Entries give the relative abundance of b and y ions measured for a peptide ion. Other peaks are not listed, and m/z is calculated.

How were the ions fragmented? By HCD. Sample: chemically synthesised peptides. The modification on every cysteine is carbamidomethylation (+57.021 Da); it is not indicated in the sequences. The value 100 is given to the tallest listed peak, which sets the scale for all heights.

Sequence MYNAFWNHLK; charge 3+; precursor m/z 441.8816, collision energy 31
147.11 43 y1
260.20 30 y2
295.11 18 b2
349.19 5 y5++
397.26 39 y3
409.15 20 b3
422.73 21 y6++
458.25 24 y7++
480.19 11 b4
511.30 51 y4
515.27 17 y8++
596.80 10 y9++
697.38 100 y5
844.45 70 y6
915.48 50 y7
1029.53 19 y8

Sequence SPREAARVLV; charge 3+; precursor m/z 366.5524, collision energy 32
118.09 14 y1
171.10 1 b3++
231.17 2 y2
235.62 1 b4++
271.14 1 b5++
341.19 22 b3
384.71 100 b7++
434.24 19 b8++
457.28 8 y8++
470.24 4 b4
486.34 4 y4
490.79 8 b9++
505.81 38 y9++
541.27 4 b5
557.38 8 y5
612.31 6 b6
628.41 3 y6
757.46 4 y7
768.41 1 b7
867.48 1 b8

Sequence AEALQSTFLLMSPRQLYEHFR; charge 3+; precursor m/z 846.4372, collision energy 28
175.12 6 y1
201.09 32 b2
272.12 60 b3
385.21 10 b4
459.25 5 y3
513.27 2 b5
623.33 7 y9++
666.84 15 y10++
732.36 13 y11++
788.91 17 y12++
837.44 5 b15++
845.45 18 y13++
918.98 25 y14++
961.50 4 b9
969.51 31 y15++
1013.02 100 y16++
1077.05 86 y17++
1133.59 23 y18++
1169.11 27 y19++

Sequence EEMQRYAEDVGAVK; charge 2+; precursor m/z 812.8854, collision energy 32
147.11 59 y1
246.18 53 y2
259.09 6 b2
317.22 8 y3
374.24 29 y4
473.31 55 y5
576.73 19 b9++
654.78 30 b11++
674.29 9 b5
683.84 10 y12++
748.36 21 y13++
908.39 8 b7
1037.44 23 b8
1152.46 100 b9
1251.53 10 b10
1308.55 22 b11
1379.59 48 b12
1478.66 21 b13

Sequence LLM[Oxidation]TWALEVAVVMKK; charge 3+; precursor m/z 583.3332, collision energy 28
147.11 25 y1
159.09 11 imm(W)
227.18 46 b2
505.32 19 y4
604.39 17 y5
637.37 19 y11++
675.42 30 y6
687.89 39 y12++
732.37 11 b6
761.41 100 y13++
817.95 54 y14++
903.53 29 y8
974.50 17 b8
1273.73 13 y11

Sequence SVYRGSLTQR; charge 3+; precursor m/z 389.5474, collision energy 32
175.12 38 y1
187.11 5 b2
303.18 7 y2
404.23 13 y3
409.24 4 y7++
490.77 100 y8++
517.31 4 y4
540.30 12 y9++
563.29 2 b5
604.34 2 y5
661.36 22 y6
763.41 2 b7

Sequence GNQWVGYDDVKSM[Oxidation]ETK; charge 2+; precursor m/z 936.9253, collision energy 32
147.11 2 y1
172.07 25 b2
248.16 17 y2
300.13 100 b3
377.20 3 y3
486.21 57 b4
524.24 8 y4
585.28 18 b5
611.27 31 y5
644.79 7 y11++
694.32 6 y12++
739.37 19 y6
787.36 8 y13++
805.36 4 b7
838.43 17 y7
953.46 13 y8
1068.49 16 y9
1231.55 10 y10
1288.57 75 y11
1387.64 33 y12
1573.72 7 y13

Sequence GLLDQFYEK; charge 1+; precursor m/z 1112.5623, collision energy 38
147.11 77 y1
171.11 100 b2
276.16 52 y2
284.20 77 b3
399.22 59 b4
439.22 81 y3
527.28 13 b5
586.29 56 y4
674.35 11 b6
714.35 10 y5
829.37 7 y6

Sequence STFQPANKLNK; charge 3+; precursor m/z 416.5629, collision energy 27
147.11 8 y1
189.09 22 b2
261.16 4 y2
308.69 1 y5++
374.24 6 y3
392.74 45 y7++
456.77 3 y8++
464.21 2 b4
502.33 2 y4
530.30 21 y9++
580.82 5 y10++
616.38 10 y5
687.41 6 y6
784.47 100 y7
912.53 1 y8

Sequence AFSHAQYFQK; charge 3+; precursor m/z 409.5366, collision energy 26
147.11 10 y1
211.62 1 y3++
219.11 8 b2
222.11 1 b4++
257.62 1 b5++
275.17 6 y2
293.16 1 y4++
321.65 1 b6++
403.19 1 b7++
422.24 9 y3
443.20 4 b4
461.23 39 y7++
504.75 100 y8++
514.24 1 b5
578.28 59 y9++
585.30 10 y4
642.30 3 b6
713.36 6 y5
784.40 28 y6
805.36 2 b7
921.46 2 y7
952.43 1 b8
1008.49 1 y8

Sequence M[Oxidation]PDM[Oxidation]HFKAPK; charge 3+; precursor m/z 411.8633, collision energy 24
147.11 12 y1
222.15 1 y4++
244.17 18 y2
245.10 3 b2
295.69 12 y5++
315.20 15 y3
322.61 4 b5++
360.12 8 b3
364.22 3 y6++
437.73 33 y7++
443.30 10 y4
460.19 1 b7++
495.25 25 y8++
543.77 100 y9++
590.37 12 y5
644.22 4 b5
727.42 1 y6

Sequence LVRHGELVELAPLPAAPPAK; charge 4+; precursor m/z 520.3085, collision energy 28
147.11 6 y1
213.16 4 b2
315.20 2 y3
326.19 61 y7++
346.70 2 b6++
403.24 4 b7++
406.57 3 b11+++
412.26 22 y4
438.92 2 b12+++
452.77 6 b8++
483.29 11 y5
517.29 43 b9++
554.33 9 y6
573.84 53 b10++
609.35 100 b11++
651.38 64 y7
657.88 12 b12++
714.42 12 b13++
861.52 2 y9
1033.58 4 b9
1217.70 3 b11

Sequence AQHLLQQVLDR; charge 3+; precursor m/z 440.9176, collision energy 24
175.12 17 y1
200.10 2 b2
202.12 3 y3++
225.63 1 b4++
251.65 4 y4++
282.17 4 b5++
290.15 17 y2
315.68 1 y5++
337.16 11 b3
346.20 16 b6++
379.71 2 y6++
403.23 100 y3
410.23 16 b7++
436.25 1 y7++
450.25 20 b4
459.76 2 b8++
502.30 59 y4
561.32 3 y9++
563.33 24 b5
625.35 1 y10++
630.36 36 y5
691.39 18 b6
758.42 2 y6
819.45 15 b7
871.50 1 y7
918.52 1 b8